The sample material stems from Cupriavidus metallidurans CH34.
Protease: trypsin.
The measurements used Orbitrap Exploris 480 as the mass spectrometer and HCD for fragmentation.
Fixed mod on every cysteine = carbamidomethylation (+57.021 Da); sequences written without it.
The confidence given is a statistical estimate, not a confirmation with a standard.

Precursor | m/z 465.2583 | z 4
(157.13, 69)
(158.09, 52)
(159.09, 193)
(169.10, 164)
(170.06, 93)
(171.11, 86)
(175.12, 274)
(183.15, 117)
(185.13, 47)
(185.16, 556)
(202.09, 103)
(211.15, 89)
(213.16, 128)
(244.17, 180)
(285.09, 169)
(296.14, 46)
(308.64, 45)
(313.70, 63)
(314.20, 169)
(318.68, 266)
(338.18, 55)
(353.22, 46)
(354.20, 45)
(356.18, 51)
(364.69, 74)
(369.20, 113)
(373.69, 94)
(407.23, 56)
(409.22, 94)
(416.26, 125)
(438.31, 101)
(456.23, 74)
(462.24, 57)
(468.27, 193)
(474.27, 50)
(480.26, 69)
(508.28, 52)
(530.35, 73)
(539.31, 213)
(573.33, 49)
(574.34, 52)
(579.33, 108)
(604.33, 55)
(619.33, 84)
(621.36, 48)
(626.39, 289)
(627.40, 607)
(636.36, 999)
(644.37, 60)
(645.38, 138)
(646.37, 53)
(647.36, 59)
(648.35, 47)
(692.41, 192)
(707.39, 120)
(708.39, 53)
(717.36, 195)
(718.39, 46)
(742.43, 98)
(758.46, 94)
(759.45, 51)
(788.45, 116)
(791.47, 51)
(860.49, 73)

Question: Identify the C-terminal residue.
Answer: Arginine, symbol R.

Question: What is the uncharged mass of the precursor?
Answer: The m/z less the proton mass (1.00728), all multiplied by 4, is 1857.004 Da.

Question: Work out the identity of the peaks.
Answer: 175.12 y(1), 369.20 y(3), 468.27 y(4), 539.31 y(5), 636.36 y(6), 318.68 y(6)(2+), 707.39 y(7), 354.20 y(7)(2+), 619.33 y(12)(2+), 213.16 b(2), 508.28 b(5), 621.36 b(6), 692.41 b(7), 791.47 b(8), 158.09 y(1)-NH3, 353.22 b(4)-H2O, 860.49 b(9)-H2O, 185.16 a(2), 157.13 LA-CO internal, 169.10 AP internal, 171.11 AV internal, 185.13 LA internal, 296.14 ASH internal, 338.18 SHI internal, 409.22 LASH internal, 462.24 PAVGH internal

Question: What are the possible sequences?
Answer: VLASHIAVSCLAPAVGHR, 99%

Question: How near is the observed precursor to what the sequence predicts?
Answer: Theoretical m/z = 465.2584, thus error = -0.1 ppm.

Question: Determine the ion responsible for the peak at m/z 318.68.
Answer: At m/z 318.68 the ion is y(6)(2+), which denotes the last 6 residues (PAVGHR), charge 2+.

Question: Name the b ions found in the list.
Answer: b2, b5, b6, b7 and b8.

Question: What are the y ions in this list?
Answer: y1, y3, y4, y5, y6, y7 and y12.